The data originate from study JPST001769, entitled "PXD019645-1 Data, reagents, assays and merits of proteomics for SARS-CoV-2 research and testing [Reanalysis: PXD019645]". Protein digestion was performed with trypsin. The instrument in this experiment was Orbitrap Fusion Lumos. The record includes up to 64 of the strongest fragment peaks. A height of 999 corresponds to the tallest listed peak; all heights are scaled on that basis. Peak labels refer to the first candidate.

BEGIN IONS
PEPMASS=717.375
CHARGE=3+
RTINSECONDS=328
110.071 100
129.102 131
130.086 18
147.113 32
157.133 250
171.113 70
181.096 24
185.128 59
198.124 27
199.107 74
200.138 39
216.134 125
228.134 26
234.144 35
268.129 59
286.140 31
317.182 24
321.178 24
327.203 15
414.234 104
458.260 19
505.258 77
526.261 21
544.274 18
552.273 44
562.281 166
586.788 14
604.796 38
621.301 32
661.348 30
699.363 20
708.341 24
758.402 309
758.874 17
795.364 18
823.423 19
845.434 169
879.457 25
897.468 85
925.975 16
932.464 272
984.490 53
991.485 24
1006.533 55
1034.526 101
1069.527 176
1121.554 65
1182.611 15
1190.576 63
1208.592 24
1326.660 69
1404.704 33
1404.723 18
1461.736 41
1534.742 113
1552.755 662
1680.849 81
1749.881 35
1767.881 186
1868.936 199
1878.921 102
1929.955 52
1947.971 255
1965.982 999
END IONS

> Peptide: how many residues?
22 amino acid residues.

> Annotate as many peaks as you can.
147.113	y1
234.144	y2
321.178	y3
505.258	y5
562.281	y6
661.348	y7
758.402	y8
845.434	y9
932.464	y10
1069.527	y11
1182.611	y12
1326.660	y14
1552.755	y16
1680.849	y17
1767.881	y18
1868.936	y19
1965.982	y20
185.128	b2
823.423	b17++
129.102	y1-H2O
130.086	y1-NH3
216.134	y2-H2O
544.274	y6-H2O
526.261	y11-H2O++
1534.742	y16-H2O
1749.881	y18-H2O
1947.971	y20-H2O
157.133	a2
171.113	internal PT-CO
181.096	internal PT-H2O
199.107	internal PT
268.129	internal PTS-H2O
286.140	internal PTS
317.182	internal TSK
414.234	internal PTSK
621.301	internal PEGSLH
110.071	imm H

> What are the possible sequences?
ALPTSKPEGSLHSSPVGPSSSK
Posterior probability: 99%

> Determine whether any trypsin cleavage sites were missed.
No, none.

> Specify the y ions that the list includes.
y1, y2, y3, y5, y6, y7, y8, y9, y10, y11, y12, y14, y16, y17, y18, y19 and y20.

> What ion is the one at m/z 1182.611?
Peak at m/z 1182.611, assigned y12: the last 12 residues (LHSSPVGPSSSK), charge 1+.